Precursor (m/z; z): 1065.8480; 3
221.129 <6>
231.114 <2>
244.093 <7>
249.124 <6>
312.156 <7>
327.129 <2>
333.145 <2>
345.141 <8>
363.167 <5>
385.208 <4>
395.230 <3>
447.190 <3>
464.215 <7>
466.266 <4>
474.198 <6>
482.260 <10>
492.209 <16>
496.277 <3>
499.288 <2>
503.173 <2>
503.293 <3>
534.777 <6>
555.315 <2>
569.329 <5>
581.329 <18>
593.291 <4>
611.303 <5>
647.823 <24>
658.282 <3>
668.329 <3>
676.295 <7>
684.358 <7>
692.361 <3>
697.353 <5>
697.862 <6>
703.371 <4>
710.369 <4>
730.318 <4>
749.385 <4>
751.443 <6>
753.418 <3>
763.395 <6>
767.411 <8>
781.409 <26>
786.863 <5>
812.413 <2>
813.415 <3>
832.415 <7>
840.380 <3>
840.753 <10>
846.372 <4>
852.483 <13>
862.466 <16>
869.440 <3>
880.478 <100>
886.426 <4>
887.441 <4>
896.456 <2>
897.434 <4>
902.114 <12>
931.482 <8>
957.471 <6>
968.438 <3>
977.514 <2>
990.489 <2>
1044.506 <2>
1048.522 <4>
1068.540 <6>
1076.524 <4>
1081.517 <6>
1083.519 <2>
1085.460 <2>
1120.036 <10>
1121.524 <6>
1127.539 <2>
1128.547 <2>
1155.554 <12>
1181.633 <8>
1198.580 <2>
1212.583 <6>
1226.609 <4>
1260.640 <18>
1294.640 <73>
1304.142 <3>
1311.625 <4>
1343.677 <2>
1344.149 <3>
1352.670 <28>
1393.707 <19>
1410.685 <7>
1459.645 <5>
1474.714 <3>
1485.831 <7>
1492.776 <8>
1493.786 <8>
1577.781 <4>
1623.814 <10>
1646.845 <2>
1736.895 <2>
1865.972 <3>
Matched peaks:
mz,ion
503.293,y4
703.371,y6 +AE
832.415,y7 +E
931.482,y8 +V
1068.540,y9 +H
534.777,y9++
1294.640,y11 +PE
647.823,y11++
1393.707,y12 +V
697.353,y12++
1492.776,y13 +V
1623.814,y14 +M
812.413,y14++
1736.895,y15 +I
990.489,y17++ +DQ
1076.524,y19++ +GD
1120.036,y20++ +S
1155.554,y21++ +A
1260.640,y23++ +PL
1304.142,y24++ +S
1352.670,y25++ +P
249.124,b2 +FT
363.167,b4 +GG
492.209,b5 +E
676.295,b7 +PS
886.426,b9 +PL
957.471,b10 +A
1044.506,b11 +S
1459.645,b15
1343.677,y25-H2O++
1344.149,y25-NH3++
231.114,b2-H2O
474.198,b5-H2O
658.282,b7-H2O
1083.519,b12-H2O
221.129,a2
464.215,a5
244.093,internal DQ
345.141,internal TGGE
395.230,internal PSPL
466.266,internal PSPLA
1493.786,y13 13C
Suggested sequence: FTGGEPSPLASGDDQIMVVPEHVEAEQISR - 99%
Modified residues: none
Formula: C137H215N37O49S
Monoisotopic mass: 3194.5190 Da
Error: +1.0 ppm
Matched intensity: 48%
Cleavages seen: 19 of 29
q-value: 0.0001
Precursor neutral mass: 3194.522 Da

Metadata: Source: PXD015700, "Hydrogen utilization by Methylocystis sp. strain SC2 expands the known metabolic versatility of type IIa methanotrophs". Sample: Methylocystis hydrogenophila. Recorded for this sample: strain: SC2; material: cells. Digestion was done with trypsin. Analysis was carried out on Q Exactive.